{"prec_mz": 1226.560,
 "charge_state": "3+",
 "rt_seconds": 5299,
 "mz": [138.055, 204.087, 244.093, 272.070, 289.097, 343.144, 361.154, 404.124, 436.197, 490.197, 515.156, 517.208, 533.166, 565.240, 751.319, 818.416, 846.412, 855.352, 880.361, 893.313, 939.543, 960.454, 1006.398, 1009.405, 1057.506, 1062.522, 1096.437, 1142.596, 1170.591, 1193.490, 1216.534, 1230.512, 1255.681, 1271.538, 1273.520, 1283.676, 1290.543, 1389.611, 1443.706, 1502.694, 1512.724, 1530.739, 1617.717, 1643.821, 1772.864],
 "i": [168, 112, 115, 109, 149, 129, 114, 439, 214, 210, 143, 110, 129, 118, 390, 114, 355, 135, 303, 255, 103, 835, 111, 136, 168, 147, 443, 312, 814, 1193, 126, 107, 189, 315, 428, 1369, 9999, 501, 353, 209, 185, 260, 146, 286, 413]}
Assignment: TQDGPHPINPLIC[Carbamidomethyl]SLEC[Carbamidomethyl]QDLVPPSEEWETC[Carbamidomethyl]R (very strong, 99%)
Elemental formula: C156H241N43O54S3
Calculated monoisotopic mass: 3676.6596 Da
Ions assigned:
- y(3), 436.20
- y(4), 565.24
- y(5), 751.32
- y(6), 880.36
- y(7), 1009.41
- y(8), 1096.44
- y(9), 1193.49
- y(10), 1290.54
- y(11), 1389.61
- y(12), 1502.69
- y(13), 1617.72
- b(8), 846.41
- b(9), 960.45
- b(10), 1057.51
- b(11), 1170.59
- b(12), 1283.68
- b(13), 1443.71
- b(14), 1530.74
- b(15), 1643.82
- b(16), 1772.86
- y(10)-NH3, 1273.52
- b(14)-H2O, 1512.72
- a(8), 818.42
- a(11), 1142.60
- a(12), 1255.68
- int(QD), 244.09
- int(C[Carbamidomethyl]Q), 289.10
- int(IC[Carbamidomethyl]S-H2O), 343.14
- int(IC[Carbamidomethyl]S), 361.15
- int(C[Carbamidomethyl]QD), 404.12
- int(C[Carbamidomethyl]SLE), 490.20
- int(C[Carbamidomethyl]QDL), 517.21
- int(EC[Carbamidomethyl]QD), 533.17

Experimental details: The sample material stems from Rattus norvegicus. Conditions of this sample: material: hippocampus; time: young adult (8 weeks old at start); tmt mix: ethanol gavage and water gavage rats; fraction: 10. Digestion enzyme: trypsin. MS used: Q Exactive HF.